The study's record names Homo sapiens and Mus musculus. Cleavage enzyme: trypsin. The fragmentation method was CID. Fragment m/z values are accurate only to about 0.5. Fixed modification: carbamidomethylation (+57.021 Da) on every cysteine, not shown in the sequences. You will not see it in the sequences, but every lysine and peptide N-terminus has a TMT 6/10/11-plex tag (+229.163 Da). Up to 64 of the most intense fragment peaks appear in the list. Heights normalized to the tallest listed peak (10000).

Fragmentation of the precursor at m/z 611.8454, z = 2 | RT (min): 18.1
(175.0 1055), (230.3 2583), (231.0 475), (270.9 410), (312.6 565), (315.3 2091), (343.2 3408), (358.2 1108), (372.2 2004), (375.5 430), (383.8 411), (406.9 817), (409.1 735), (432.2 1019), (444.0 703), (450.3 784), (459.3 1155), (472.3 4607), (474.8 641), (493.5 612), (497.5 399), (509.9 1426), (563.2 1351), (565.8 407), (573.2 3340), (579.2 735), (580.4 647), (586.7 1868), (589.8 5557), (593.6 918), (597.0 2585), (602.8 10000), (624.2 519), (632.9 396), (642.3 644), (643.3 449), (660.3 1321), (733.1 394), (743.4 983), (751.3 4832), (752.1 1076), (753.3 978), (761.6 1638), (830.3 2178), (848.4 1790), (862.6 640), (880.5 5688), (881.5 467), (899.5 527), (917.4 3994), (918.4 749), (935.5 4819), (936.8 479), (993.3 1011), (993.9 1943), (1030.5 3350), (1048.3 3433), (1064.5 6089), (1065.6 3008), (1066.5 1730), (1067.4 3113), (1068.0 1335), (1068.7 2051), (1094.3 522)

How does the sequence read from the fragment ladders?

The uncharged mass of the precursor at m/z 611.8454 (2+) is 1221.676 Da.

y series | from C-terminus | start H2O + H+ (19.018):
y1 175.0: +156.0 = R
y(n) 563.2: +388.2 = a gap of unknown composition
y(n) 751.3: +188.1 = maybe G + M, or S + T; order not shown
y(n) 880.5: +129.2 = E
The gap from the last y ion to the whole peptide (MH+) is 342.2, which corresponds to L/I with the terminal +229.16

From a start of one proton (1.007), the b ions read from the N-terminal end:
b1 343.2: +342.2 = L/I with the terminal +229.16
b2 472.3: +129.1 = E
b3 573.2: +100.9 = T
b4 660.3: +87.1 = S
b5 761.6: +101.3 = T
b6 848.4: +86.8 = S
b7 935.5: +87.1 = S
b8 1048.3: +112.8 = L/I
Going from the last b ion to the whole peptide (MH+ minus water): 156.4 = R

The peptide in the match is LETSTSSLR, at 1221.677 Da by calculation. Caveat: nothing in these steps tells L from I.

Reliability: firm, 99%
Annotation:
y1 175.0
a1 315.3
b1 343.2
y3-NH3 358.2
b2 472.3
y5 563.2
b3 573.2
precursor-H2O 2+ 602.8
b4-H2O 642.3
b4 660.3
b5-H2O 743.4
y7 751.3
y7 13C 752.1
b5 761.6
b6-H2O 830.3
b6 848.4
y8-H2O 862.6
y8 880.5
y8 13C 881.5
b7-H2O 917.4
b7-H2O 13C 918.4
b7 935.5
b8-H2O 1030.5
b8 1048.3